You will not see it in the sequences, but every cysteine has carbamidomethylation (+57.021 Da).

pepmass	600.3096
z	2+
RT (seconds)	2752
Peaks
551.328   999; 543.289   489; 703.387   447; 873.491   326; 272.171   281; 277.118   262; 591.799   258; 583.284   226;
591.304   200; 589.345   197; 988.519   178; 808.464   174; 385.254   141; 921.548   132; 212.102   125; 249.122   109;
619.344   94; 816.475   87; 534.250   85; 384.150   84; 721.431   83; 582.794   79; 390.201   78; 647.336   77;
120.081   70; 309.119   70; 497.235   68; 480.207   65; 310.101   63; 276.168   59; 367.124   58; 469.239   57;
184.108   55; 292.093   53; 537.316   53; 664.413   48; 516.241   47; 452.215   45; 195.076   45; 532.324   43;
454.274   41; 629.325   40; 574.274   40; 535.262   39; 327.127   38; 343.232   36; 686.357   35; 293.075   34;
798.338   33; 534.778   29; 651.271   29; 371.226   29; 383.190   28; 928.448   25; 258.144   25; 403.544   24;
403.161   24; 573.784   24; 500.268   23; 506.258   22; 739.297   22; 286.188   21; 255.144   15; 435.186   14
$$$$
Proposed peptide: NPDGINGFLPR
Confidence: toss-up
Lower-ranked matches: NPDGINGFIPR - toss-up
Precursor neutral mass: 1198.605 Da
Annotation for the first candidate: 543.289 -> y10^2 | 703.387 -> y6 | 873.491 -> y8 | 272.171 -> y2 | 591.799 -> prec-NH3^2 | 591.304 -> prec-H2O^2 | 589.345 -> y5 | 988.519 -> y9 | 385.254 -> y3 | 212.102 -> b2 | 816.475 -> y7 | 384.150 -> b4 | 120.081 -> Imm-F | 309.119 -> b3-H2O | 497.235 -> b5 | 480.207 -> b5-NH3 | 310.101 -> b3-NH3 | 367.124 -> b4-NH3 | 469.239 -> a5 | 184.108 -> a2 | 195.076 -> b2-NH3 | 532.324 -> y4 | 327.127 -> b3 | 686.357 -> y6-NH3 | 798.338 -> b8-NH3 | 534.778 -> y10-NH3^2 | 651.271 -> b7-NH3 | 383.190 -> internal PDGI | 928.448 -> b9 | 255.144 -> y2-NH3

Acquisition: The sample was obtained from Homo sapiens. Peptide fragmentation: HCD.